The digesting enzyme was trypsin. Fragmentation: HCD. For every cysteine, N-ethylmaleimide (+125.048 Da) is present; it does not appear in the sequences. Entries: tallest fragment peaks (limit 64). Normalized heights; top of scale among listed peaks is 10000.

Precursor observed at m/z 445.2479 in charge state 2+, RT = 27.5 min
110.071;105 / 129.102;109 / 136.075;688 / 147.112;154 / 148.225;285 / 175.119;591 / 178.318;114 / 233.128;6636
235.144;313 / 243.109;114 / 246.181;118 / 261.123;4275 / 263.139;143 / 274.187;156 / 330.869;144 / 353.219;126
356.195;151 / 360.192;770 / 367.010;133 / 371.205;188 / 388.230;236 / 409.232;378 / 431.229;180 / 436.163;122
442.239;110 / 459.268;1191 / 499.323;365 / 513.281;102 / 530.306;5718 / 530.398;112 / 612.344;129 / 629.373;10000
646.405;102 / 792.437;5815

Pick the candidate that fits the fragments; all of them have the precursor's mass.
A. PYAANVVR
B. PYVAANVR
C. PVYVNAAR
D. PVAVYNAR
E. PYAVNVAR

B fits best.

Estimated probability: 99%
Identified fragments: {"175.119": "y1", "274.187": "y2", "388.230": "y3", "459.268": "y4", "530.306": "y5", "629.373": "y6", "792.437": "y7", "261.123": "b2", "360.192": "b3", "431.229": "b4", "371.205": "y3-NH3", "442.239": "y4-NH3", "513.281": "y5-NH3", "612.344": "y6-NH3", "233.128": "a2", "235.144": "YV-CO internal", "263.139": "YV internal", "356.195": "VAAN internal", "136.075": "imm Y"}